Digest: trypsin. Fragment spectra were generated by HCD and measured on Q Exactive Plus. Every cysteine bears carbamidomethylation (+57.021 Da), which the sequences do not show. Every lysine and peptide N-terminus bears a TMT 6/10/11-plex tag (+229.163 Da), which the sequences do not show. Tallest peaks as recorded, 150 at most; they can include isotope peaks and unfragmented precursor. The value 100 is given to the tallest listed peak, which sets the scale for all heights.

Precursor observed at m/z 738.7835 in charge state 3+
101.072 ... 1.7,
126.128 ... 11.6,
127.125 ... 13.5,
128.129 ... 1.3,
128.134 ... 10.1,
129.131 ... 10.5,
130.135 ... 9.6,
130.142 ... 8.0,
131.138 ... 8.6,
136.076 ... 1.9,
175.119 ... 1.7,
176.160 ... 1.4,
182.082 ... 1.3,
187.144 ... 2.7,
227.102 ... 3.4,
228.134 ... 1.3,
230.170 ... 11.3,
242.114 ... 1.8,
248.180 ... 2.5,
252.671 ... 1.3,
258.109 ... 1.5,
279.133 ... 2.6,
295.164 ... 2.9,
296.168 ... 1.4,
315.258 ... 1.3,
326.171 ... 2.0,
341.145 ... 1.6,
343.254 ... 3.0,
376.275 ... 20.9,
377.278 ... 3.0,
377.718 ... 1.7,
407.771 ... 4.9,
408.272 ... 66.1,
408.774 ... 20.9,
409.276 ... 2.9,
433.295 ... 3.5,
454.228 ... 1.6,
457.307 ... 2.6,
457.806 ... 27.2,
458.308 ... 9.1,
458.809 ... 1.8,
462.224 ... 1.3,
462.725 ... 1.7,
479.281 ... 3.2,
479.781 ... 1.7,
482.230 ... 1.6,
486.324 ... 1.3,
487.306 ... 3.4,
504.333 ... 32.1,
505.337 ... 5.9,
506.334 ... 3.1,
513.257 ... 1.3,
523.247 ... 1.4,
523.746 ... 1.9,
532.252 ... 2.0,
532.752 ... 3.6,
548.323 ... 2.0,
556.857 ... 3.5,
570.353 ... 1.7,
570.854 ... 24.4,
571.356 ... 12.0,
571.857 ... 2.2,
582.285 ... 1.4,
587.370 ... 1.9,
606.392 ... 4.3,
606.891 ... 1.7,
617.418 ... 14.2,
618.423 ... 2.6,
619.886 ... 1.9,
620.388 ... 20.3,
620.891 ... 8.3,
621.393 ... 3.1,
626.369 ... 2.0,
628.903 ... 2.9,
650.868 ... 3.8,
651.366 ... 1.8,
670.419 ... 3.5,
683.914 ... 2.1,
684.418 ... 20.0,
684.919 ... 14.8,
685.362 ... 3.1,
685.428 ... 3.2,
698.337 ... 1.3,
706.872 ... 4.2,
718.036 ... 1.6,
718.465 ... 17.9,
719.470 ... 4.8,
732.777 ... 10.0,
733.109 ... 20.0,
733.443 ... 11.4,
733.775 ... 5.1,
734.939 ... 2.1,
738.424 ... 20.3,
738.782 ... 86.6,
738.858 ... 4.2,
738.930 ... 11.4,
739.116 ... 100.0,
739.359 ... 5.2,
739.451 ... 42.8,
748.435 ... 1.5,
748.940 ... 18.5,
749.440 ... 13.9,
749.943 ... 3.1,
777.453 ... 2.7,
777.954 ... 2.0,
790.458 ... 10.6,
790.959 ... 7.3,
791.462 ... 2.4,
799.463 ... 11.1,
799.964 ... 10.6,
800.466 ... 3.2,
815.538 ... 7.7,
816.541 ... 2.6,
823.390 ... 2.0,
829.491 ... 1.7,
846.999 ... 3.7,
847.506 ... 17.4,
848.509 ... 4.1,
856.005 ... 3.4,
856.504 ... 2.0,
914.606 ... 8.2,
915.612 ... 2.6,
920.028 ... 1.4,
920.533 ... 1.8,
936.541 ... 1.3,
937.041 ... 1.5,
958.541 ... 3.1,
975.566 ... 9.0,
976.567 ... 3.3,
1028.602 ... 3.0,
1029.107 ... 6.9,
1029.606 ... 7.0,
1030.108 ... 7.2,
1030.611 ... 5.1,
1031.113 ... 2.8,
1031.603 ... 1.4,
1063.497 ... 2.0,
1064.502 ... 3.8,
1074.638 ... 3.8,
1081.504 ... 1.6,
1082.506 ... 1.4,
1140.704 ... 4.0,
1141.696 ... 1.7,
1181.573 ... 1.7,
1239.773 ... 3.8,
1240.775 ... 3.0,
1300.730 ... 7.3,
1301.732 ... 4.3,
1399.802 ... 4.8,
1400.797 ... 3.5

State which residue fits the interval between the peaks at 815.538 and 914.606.
A difference of 99.068 is observed; it matches valine (V), residue mass 99.068.

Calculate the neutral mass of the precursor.
The m/z less the proton mass (1.00728), all multiplied by 3, is 2213.329 Da.

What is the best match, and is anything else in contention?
{"IKDVPEVQETIQK": "almost certain, 99%"}

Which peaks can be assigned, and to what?
376.275 → y1
504.333 → y2
252.671 → y2^2
617.418 → y3
718.465 → y4
847.506 → y5
975.566 → y6
1074.638 → y7
1300.730 → y9
650.868 → y9^2
1399.802 → y10
936.541 → y12^2
343.254 → b1
815.538 → b3
408.272 → b3^2
914.606 → b4
457.806 → b4^2
1140.704 → b6
570.854 → b6^2
1239.773 → b7
620.388 → b7^2
684.418 → b8^2
748.940 → b9^2
799.463 → b10^2
856.005 → b11^2
920.028 → b12^2
486.324 → y2-H2O
487.306 → y2-NH3
829.491 → y5-H2O
958.541 → y6-NH3
479.281 → y6-H2O^2
790.458 → b10-H2O^2
846.999 → b11-H2O^2
315.258 → a1
732.777 → prec-H2O^3
733.109 → prec-NH3^3
738.782 → prec^3
227.102 → int PE
228.134 → int VQ
258.109 → int QE
326.171 → int VPE
454.228 → int PEVQ
101.072 → immonium Q
230.170 → whole tag
126.128 → reporter
127.125 → reporter
128.129 → reporter
128.134 → reporter
129.131 → reporter
130.135 → reporter
130.142 → reporter
131.138 → reporter
377.278 → y1 13C
408.774 → b3^2 13C
409.276 → b3^2 13C2
458.308 → b4^2 13C
458.809 → b4^2 13C2
479.781 → y6-H2O^2 13C
505.337 → y2 13C
571.356 → b6^2 13C
571.857 → b6^2 13C2
618.423 → y3 13C
620.891 → b7^2 13C
621.393 → b7^2 13C2
651.366 → y9^2 13C
684.919 → b8^2 13C
719.470 → y4 13C
733.443 → prec-NH3^3 13C
733.775 → prec-NH3^3 13C2
739.116 → prec^3 13C
739.451 → prec^3 13C2
749.440 → b9^2 13C
749.943 → b9^2 13C2
790.959 → b10-H2O^2 13C
791.462 → b10-H2O^2 13C2
799.964 → b10^2 13C
800.466 → b10^2 13C2
816.541 → b3 13C
848.509 → y5 13C
856.504 → b11^2 13C
915.612 → b4 13C
920.533 → b12^2 13C
937.041 → y12^2 13C
976.567 → y6 13C
1240.775 → b7 13C
1301.732 → y9 13C
1400.797 → y10 13C

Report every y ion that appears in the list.
y1, y2, y3, y4, y5, y6, y7, y9, y10 and y12.

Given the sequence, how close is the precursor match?
The calculated m/z comes out at 738.7819, for an error of +2.1 ppm.

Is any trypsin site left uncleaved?
1; cleavage was missed after K2.